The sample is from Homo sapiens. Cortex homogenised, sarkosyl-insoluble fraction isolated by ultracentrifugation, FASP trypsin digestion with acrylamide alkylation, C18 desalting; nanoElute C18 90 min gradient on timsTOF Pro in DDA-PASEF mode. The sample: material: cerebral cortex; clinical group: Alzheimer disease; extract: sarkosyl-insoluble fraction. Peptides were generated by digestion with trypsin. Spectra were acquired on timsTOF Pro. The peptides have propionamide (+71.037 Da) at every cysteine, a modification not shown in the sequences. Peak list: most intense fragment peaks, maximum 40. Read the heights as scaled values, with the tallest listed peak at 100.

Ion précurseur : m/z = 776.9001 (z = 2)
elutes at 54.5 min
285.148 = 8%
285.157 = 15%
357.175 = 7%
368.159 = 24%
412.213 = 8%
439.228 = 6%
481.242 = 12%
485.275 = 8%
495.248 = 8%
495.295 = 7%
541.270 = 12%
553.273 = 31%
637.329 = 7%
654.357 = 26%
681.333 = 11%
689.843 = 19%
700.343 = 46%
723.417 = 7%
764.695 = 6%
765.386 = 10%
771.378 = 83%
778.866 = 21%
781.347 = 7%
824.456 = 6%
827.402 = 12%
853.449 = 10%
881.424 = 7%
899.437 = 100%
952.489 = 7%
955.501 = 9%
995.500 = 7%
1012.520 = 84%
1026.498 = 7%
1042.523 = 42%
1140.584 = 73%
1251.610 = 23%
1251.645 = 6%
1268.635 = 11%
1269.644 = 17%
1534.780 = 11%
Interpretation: NAVQQLHKEMAQR
Reliability: strong
PTMs: none; Molecular formula: C64H109N23O20S; Monoisotopic mass: 1551.7940 Da; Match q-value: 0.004; Stretches of unproven order: N1-V3, H7-Q12
Annotation:
| m/z | ion |
|---|---|
| 285.16 | b3 |
| 541.27 | b5 |
| 637.33 | b6-NH3 |
| 654.36 | b6 |
| 681.33 | b12-NH3^2 |
| 689.84 | b12^2 |
| 881.42 | y7-H2O |
| 899.44 | y7 |
| 995.50 | y8-NH3 |
| 1012.52 | y8 |
| 1140.58 | y9 |
| 1251.61 | y10-NH3 |
| 1268.64 | y10 |